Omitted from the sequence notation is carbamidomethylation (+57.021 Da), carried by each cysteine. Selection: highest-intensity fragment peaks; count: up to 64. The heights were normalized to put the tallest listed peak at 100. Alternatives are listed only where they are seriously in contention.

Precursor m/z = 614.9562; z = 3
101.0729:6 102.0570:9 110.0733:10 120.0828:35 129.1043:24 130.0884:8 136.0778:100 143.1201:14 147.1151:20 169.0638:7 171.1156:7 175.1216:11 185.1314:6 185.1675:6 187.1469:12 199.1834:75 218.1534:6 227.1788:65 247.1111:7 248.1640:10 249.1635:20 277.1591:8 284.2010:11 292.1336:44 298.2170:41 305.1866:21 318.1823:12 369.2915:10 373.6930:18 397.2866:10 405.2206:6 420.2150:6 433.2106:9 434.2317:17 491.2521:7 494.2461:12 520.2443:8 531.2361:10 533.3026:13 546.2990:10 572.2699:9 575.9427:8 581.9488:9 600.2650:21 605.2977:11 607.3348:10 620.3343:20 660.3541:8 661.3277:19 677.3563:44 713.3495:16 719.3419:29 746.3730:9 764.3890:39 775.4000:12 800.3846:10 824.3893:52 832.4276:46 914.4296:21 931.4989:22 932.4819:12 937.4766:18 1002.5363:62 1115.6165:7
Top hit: EGFFHLSNM(ox)SGSVESAK 99%
Modified residues: oxidation on M9
Elemental formula: C79H119N21O28S
Theoretical neutral mass: 1841.8254 Da
Precursor error: +11.6 ppm
Explained intensity: 30%
Protein match: Peptidase T (pepT, A0A1D2LGF3)
Location: 259-275
Protein's organism: Brochothrix thermosphacta
Measured neutral mass: 1841.847 Da
Order not fixed by the main ion series: E1-M9
Explained peaks: 147.1151 -> y1, 218.1534 -> y2, 305.1866 -> y3, 434.2317 -> y4, 533.3026 -> y5, 620.3343 -> y6, 677.3563 -> y7, 764.3890 -> y8, 129.1043 -> y1-H2O, 130.0884 -> y1-NH3, 746.3730 -> y8-H2O, 373.6930 -> y8-H2O++, 169.0638 -> b2-H2O, 600.2650 -> b5-H2O, 713.3495 -> b6-H2O, 800.3846 -> b7-H2O, 914.4296 -> b8-H2O, 531.2361 -> b9-H2O++, 102.0570 -> a1, 110.0733 -> Imm-H, 120.0828 -> Imm-F
Likely co-fragmented peptide: ILAVLNNAGDTK, charge 2, m/z 614.86; its peaks: 227.1788 -> b2, 248.1640 -> y2, 298.2170 -> b3, 397.2866 -> b4, 420.2150 -> y4, 491.2521 -> y5, 605.2977 -> y6, 719.3419 -> y7, 832.4276 -> y8, 931.4989 -> y9, 1002.5363 -> y10, 1115.6165 -> y11

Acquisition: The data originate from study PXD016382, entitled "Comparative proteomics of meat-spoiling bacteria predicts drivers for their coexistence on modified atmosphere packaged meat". Proteolytic enzyme: trypsin. The peptide ions were fragmented by HCD; the mass spectrometer was Q Exactive HF-X.